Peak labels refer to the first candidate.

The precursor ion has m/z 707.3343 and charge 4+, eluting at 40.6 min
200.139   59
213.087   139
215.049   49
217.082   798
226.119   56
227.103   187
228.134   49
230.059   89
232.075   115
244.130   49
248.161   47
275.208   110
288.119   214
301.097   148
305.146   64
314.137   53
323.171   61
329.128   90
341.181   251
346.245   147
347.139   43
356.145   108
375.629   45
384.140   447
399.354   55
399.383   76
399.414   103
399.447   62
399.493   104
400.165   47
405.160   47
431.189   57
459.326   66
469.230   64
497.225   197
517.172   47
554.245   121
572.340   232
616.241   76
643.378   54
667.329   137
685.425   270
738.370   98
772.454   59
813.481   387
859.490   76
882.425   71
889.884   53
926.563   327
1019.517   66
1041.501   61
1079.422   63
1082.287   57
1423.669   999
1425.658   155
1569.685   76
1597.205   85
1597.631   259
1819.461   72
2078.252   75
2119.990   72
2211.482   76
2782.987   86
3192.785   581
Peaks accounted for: 275.208 y2 +KK, 346.245 y3 +A, 459.326 y4 +I, 685.425 y6 +PE, 772.454 y7 +S, 859.490 y8 +S, 1019.517 y9 +C[+57.0215], 1423.669 y12 +PFC[+57.0215], 882.425 y15++ +PDK, 217.082 b2 +SE, 288.119 b3 +A, 517.172 b5-H2O, 616.241 b6-H2O, 314.137 internal TPD, 329.128 internal C[+57.0215]SV-H2O, 341.181 internal PDK, 347.139 internal C[+57.0215]SV, 405.160 internal PFC[+57.0215]
Candidate: SEAC[+57.0215]SVLNTTPDKPFC[+57.0215]C[+57.0215]SSPEIAKK (90%)
Modified residues: carbamidomethylation on C4, carbamidomethylation on C16 and carbamidomethylation on C17; Chemical formula: C118H192N32O42S3; Calculated monoisotopic mass: 2825.3034 Da; Bonds covered: 11 of 24; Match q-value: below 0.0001; Protein's organism: Schistosoma mansoni; Residues the ladder does not order: S1-E2, C4-T10, P11-K13, P14-C16, P20-E21

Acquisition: Taxonomy: Schistosoma mansoni. The sample: material: esophageal fragment; time: adult, 45 days after mouse infection. Protein cleavage by trypsin.